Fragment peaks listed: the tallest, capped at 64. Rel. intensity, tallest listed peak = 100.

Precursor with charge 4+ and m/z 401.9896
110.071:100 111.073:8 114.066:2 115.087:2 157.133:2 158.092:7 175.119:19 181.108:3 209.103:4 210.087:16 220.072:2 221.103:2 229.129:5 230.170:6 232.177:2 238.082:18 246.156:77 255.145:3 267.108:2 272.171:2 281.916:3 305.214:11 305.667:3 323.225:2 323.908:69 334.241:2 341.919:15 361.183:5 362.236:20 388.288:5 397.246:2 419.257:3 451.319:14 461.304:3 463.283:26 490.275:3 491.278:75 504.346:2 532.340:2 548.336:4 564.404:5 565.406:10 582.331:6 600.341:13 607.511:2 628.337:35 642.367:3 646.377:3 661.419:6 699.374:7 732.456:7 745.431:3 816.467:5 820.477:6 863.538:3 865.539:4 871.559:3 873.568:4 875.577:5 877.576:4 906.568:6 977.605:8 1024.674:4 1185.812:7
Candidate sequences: {"(tmtpro)-GEHALK(tmtpro)DAR": "65%", "(tmtpro)-GEHAIK(tmtpro)DAR": "35%"}
I/L variants: identical fragment masses.
Labelled peaks, assuming the first:
- 110.071: imm(H)
- 246.156: y2
- 491.278: b2
- 628.337: b3
- 463.283: a2
- 362.236: b1
- 175.119: y1
- 600.341: a3
- 305.214: cleaved tag
- 977.605: y6
- 111.073: imm(H) 13C
- 732.456: ALK(tmtpro)D internal
- 158.092: y1-NH3
- 699.374: b4
- 661.419: LK(tmtpro)D internal
- 906.568: y5
- 229.129: y2-NH3
- 361.183: y3
- 548.336: K(tmtpro)D internal
- 209.103: HA internal
- 181.108: HA-CO internal
- 305.667: b3-H2O 2+
- 397.246: y4 2+
- 334.241: a1
- 267.108: EH internal

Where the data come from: Sample species: Mus musculus. Sample details: strain: C57BL/6J; genotype: wild type; mixed in run: ages 6, 15, 24 and 30 months. The sample was digested using trypsin. Run on Orbitrap Fusion Lumos.